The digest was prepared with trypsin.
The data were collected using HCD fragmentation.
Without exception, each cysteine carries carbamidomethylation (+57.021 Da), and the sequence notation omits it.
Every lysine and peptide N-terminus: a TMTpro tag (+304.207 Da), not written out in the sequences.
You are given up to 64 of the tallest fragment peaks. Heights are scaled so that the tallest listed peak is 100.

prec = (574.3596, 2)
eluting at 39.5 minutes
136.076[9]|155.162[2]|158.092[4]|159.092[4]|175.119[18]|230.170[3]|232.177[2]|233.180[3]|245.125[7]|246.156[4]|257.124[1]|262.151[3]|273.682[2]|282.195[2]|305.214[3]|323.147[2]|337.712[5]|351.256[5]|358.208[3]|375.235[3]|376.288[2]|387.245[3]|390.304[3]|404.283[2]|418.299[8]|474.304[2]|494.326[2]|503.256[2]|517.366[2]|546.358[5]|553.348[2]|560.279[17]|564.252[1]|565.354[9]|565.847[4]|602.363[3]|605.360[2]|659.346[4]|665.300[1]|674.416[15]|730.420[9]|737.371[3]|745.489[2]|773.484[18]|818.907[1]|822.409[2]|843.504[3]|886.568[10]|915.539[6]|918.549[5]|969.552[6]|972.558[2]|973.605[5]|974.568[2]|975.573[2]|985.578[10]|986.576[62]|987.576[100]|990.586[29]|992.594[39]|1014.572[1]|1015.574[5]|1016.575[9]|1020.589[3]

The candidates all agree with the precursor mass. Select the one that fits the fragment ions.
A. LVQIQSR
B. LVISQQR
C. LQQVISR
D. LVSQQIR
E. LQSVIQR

C = LQQVISR. b and y ions matched in the spectrum: 7 for A, 5 for B, 12 for C, 5 for D and 6 for E.

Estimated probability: 99%
Peak assignments: y(1) at 175.119 | y(2) at 262.151 | y(3) at 375.235 | y(4) at 474.304 | y(5) at 602.363 | y(6) at 730.420 | b(1) at 418.299 | b(2) at 546.358 | b(3) at 674.416 | b(4) at 773.484 | b(5) at 886.568 | b(6) at 973.605 | y(1)-NH3 at 158.092 | y(2)-NH3 at 245.125 | y(3)-NH3 at 358.208 | a(1) at 390.304 | a(4) at 745.489 | precursor-H2O++ at 565.354 | precursor-NH3++ at 565.847 | tag ion at 305.214